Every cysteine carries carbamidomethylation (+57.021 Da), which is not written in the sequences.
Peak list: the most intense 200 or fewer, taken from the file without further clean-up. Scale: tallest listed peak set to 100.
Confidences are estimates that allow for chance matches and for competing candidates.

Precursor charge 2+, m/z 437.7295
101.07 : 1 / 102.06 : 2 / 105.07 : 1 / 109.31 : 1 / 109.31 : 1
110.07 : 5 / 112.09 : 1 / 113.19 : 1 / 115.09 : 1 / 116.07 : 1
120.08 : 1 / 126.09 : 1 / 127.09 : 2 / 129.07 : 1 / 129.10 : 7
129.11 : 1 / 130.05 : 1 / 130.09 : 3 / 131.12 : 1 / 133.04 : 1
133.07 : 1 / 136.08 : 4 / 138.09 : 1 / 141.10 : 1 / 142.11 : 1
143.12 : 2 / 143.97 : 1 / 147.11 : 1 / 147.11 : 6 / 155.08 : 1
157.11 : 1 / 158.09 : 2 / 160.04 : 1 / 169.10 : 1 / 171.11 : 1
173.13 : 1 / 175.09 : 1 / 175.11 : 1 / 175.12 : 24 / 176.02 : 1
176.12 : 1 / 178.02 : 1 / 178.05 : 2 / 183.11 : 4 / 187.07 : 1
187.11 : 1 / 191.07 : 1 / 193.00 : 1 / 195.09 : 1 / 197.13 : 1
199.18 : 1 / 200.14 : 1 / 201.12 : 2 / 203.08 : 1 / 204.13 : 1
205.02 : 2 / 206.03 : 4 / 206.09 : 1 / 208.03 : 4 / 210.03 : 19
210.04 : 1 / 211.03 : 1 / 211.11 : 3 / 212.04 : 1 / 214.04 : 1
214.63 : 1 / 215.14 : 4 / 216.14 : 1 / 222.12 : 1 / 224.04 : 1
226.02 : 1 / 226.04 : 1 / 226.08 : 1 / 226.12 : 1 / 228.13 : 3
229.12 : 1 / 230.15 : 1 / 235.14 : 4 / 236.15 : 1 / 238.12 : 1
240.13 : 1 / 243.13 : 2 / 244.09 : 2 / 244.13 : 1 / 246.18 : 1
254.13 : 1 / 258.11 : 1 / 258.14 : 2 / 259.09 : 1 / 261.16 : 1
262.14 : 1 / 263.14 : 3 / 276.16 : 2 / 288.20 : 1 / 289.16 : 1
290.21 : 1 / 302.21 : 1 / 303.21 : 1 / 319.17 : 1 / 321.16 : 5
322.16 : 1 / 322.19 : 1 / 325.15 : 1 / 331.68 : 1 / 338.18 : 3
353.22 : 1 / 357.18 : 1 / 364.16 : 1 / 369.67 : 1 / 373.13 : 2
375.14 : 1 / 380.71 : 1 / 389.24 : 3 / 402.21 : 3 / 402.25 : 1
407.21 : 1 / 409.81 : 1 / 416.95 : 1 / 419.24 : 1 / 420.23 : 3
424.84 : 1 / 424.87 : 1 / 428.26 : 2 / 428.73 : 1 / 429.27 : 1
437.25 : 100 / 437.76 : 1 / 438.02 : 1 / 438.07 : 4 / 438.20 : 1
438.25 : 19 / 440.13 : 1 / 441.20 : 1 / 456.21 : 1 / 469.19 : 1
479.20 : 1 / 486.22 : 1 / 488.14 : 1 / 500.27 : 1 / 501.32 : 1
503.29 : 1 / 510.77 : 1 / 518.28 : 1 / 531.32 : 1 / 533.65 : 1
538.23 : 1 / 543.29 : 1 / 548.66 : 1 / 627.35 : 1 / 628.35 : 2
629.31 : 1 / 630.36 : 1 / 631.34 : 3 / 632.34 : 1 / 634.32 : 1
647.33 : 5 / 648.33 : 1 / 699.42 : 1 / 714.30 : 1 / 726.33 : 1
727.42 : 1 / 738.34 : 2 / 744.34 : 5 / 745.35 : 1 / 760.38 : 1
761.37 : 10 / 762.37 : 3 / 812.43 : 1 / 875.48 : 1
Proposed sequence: LNEELEK
Confidence in the match: probable
Monoisotopic mass: 873.4444 Da
Precursor mass error: +0.1 ppm
Intensity explained: 17%
Backbone bonds with an ion: 6 of 6
Order taken from the database: none
Ions assigned:
| m/z | ion |
|---|---|
| 147.11 | y1 |
| 276.16 | y2 |
| 389.24 | y3 |
| 518.28 | y4 |
| 647.33 | y5 |
| 761.37 | y6 |
| 228.13 | b2 |
| 357.18 | b3 |
| 486.22 | b4 |
| 129.10 | y1-18 |
| 130.09 | y1-17 |
| 258.14 | y2-18 |
| 500.27 | y4-18 |
| 629.31 | y5-18 |
| 744.34 | y6-17 |
| 211.11 | b2-17 |
| 469.19 | b4-17 |
| 200.14 | a2 |
| 373.13 | NEE internal |
| 102.06 | imm E |
| 648.33 | y5 13C |
| 745.35 | y6-17 13C |
| 762.37 | y6 13C |

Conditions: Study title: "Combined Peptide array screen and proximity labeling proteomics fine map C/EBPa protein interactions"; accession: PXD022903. The specimen is from Homo sapiens. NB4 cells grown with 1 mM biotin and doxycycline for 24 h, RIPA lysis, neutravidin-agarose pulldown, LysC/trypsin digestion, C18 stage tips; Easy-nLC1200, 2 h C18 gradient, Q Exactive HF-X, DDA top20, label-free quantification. Sample conditions: strain: NB4; material: cells; genotype: BirA* ligase only (control); extract: neutravidin pulldown of biotinylated proteins; method: BioID, label-free DDA, Q Exactive HF-X. Protease used: trypsin. The experiment used HCD for fragmentation.